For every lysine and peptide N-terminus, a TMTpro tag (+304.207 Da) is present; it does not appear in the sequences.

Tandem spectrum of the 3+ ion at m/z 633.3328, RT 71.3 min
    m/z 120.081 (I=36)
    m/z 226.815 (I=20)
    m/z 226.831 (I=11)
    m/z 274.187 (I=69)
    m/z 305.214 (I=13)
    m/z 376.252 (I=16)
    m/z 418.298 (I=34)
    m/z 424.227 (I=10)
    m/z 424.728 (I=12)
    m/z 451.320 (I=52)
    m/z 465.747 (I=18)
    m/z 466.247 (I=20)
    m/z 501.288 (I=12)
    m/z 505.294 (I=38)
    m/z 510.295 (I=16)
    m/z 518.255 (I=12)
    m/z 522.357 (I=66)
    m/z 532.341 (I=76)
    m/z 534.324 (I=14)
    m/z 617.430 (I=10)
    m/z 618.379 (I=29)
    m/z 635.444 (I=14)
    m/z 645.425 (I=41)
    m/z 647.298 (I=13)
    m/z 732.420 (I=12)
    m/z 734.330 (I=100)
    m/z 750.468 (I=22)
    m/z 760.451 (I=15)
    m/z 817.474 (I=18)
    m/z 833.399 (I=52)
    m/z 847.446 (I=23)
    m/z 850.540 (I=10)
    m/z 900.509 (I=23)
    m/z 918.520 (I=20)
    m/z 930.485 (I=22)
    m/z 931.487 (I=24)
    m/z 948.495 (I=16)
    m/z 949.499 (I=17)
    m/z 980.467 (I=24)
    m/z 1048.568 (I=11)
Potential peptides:
1) INLNGTFVSEEDVR with an M+1 precursor - toss-up
2) INLN[+0.9840]GSFVTEEDVR - long shot
The fragments do not clearly separate these candidates.
Precursor neutral mass: 1896.977 Da (M+1 peak)
Assignments (best match): 274.187 (y2), 518.255 (y4), 647.298 (y5), 734.330 (y6), 833.399 (y7), 980.467 (y8), 418.298 (b1), 532.341 (b2), 645.425 (b3), 900.509 (b6-NH3), 617.430 (a3), 120.081 (imm. F), 305.214 (whole tag)

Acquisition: Proteins were cut into peptides with trypsin. MS/MS acquired on Orbitrap Fusion Lumos.